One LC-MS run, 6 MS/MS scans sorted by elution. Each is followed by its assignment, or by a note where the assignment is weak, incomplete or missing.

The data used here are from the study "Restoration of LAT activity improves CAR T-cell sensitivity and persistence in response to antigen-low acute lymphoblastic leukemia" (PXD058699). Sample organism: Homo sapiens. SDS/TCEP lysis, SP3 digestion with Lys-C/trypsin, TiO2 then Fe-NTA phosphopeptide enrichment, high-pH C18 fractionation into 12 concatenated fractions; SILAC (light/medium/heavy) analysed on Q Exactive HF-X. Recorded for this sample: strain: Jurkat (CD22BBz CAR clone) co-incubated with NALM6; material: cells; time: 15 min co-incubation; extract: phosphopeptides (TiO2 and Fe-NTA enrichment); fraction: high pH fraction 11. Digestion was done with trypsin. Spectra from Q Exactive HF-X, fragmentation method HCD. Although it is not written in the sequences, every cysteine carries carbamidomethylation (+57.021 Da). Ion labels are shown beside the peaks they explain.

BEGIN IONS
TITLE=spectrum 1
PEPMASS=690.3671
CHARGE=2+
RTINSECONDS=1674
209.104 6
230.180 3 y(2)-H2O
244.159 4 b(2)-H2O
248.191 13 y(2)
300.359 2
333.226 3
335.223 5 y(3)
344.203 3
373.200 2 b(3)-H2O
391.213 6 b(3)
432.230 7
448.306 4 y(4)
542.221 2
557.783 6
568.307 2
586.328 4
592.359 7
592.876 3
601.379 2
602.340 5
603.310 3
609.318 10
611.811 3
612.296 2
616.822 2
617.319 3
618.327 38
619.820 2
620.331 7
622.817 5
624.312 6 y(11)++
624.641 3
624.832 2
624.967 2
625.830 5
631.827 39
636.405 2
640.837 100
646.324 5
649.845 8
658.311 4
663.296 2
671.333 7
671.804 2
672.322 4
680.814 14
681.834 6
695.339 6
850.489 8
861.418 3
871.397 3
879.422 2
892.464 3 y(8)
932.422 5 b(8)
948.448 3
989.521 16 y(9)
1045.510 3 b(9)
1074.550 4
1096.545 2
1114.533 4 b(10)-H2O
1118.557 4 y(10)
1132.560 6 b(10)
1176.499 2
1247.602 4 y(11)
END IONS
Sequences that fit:
  K(+4.03)EEPSQNDISPK(+4.03) | very strong, 99%
Molecular formula: C57H86[2H]8N16O23
Mass error: +1.2 ppm
Organism: Homo sapiens
Precursor neutral mass: 1378.720 Da

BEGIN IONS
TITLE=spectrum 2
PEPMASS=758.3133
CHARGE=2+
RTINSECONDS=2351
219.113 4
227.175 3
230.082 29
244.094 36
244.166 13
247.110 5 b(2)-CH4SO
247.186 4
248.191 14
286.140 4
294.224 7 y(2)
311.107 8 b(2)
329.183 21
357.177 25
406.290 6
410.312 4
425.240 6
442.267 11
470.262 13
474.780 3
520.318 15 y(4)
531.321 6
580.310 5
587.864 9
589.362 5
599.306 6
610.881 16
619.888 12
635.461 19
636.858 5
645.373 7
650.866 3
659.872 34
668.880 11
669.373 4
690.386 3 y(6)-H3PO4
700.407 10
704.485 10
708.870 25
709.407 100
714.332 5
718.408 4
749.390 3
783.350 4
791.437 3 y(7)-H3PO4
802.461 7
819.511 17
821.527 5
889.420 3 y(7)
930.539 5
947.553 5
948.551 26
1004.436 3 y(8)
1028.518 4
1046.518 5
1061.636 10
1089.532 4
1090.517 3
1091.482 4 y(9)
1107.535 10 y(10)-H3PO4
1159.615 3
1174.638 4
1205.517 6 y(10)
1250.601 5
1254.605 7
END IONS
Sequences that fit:
  YM(+15.99)NSDTTS(+79.97)PELR(+6.02) | moderate, 65%
  YM(+15.99)NSDTT(+79.97)SPELR(+6.02) | very weak, 15%
  YM(+15.99)NSDT(+79.97)TSPELR(+6.02) | very weak, 5%
The peaks do not settle the modification site.
Organism: Homo sapiens
Precursor neutral mass: 1514.612 Da

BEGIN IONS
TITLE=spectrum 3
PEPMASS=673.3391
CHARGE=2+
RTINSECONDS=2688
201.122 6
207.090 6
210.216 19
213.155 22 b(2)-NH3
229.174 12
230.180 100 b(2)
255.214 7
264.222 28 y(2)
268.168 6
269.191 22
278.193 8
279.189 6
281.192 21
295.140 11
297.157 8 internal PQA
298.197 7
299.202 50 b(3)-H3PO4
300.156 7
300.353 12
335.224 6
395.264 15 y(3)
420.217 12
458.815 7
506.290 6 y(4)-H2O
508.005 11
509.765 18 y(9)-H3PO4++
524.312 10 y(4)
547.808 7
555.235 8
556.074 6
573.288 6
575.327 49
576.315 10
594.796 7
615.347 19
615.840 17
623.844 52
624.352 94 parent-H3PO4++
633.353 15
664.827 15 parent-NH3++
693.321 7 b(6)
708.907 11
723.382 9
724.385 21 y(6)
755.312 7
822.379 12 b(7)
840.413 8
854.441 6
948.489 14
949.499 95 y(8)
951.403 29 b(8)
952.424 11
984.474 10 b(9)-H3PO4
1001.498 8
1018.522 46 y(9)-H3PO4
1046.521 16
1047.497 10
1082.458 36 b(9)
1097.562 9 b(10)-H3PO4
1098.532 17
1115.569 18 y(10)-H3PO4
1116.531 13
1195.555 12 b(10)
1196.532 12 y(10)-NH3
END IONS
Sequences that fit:
  K(+4.03)PS(+79.97)PQAEEMLK(+4.03) | very strong, 99%
Molecular formula: C54H85[2H]8N14O21PS
Mass error: +2.7 ppm
Organism: Homo sapiens
Precursor neutral mass: 1344.664 Da

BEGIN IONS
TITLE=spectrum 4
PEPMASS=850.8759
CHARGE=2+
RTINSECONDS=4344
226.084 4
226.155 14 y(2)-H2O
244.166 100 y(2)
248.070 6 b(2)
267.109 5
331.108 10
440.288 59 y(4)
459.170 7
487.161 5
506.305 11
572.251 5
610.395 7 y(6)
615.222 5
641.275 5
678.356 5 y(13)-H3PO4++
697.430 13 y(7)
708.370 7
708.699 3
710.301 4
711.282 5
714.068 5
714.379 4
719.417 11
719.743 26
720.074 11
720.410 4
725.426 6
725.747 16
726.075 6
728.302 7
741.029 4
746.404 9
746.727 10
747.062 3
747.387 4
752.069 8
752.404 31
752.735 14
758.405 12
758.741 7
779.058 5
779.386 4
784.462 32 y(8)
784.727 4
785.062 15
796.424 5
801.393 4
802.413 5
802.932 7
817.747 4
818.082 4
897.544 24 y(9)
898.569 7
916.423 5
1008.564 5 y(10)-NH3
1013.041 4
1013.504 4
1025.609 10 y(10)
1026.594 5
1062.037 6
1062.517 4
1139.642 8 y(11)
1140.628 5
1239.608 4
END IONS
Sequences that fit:
  SCS(+79.97)M(+15.99)NQLSSGIPVPK | very strong, 98%
Molecular formula: C66H114N19O27PS2
Mass error: +3.6 ppm
Organism: Homo sapiens
Precursor neutral mass: 1699.737 Da

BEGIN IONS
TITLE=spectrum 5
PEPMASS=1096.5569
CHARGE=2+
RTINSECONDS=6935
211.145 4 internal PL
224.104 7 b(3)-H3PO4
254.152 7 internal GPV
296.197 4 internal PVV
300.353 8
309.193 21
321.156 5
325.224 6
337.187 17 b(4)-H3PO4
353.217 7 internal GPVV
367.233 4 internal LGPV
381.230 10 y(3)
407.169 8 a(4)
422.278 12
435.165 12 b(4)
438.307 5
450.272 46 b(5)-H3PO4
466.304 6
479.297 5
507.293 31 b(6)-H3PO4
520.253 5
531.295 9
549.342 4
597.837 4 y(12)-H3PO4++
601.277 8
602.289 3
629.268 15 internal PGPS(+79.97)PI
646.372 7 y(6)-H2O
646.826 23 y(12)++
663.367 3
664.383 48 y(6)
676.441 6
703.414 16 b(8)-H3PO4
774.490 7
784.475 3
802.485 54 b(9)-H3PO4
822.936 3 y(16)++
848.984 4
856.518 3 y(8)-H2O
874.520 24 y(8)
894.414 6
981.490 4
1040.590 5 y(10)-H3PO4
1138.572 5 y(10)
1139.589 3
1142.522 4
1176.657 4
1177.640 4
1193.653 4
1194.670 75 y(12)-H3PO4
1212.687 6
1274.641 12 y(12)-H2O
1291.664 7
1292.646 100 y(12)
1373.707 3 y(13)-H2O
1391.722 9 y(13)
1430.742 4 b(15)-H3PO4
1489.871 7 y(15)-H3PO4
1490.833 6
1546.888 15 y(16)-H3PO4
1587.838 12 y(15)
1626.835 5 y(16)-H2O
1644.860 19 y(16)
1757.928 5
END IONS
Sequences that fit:
  GS(+79.97)PLLGPVVPGPS(+79.97)PIPSVTEK(+4.03) | very strong, 99%
Molecular formula: C93H152[2H]4N22O34P2
Mass error: +5.1 ppm
Organism: Homo sapiens
Precursor neutral mass: 2191.099 Da

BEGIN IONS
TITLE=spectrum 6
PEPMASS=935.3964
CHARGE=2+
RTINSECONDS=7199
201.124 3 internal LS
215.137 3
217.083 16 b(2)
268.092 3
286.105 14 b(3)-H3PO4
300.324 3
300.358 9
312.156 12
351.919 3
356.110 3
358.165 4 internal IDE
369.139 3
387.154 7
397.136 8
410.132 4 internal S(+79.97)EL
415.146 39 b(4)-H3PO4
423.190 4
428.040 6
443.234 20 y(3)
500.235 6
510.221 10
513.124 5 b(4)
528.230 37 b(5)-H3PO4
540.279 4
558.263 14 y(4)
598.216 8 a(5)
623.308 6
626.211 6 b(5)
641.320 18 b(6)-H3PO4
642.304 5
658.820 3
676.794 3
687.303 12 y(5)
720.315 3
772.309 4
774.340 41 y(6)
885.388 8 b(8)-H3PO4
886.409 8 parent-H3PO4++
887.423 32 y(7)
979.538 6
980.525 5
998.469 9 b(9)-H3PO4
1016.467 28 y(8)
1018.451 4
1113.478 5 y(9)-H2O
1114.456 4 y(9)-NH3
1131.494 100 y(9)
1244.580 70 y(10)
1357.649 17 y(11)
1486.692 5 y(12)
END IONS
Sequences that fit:
  SES(+79.97)ELIDELSEDFDR(+6.02) | strong, 95%
  S(+79.97)ESELIDELSEDFDR(+6.02) | very weak, 5%
The peaks do not settle the modification site.
Molecular formula: C68[13C]6H115N18O36P
Mass error: +6.5 ppm
Organism: Homo sapiens
Precursor neutral mass: 1868.778 Da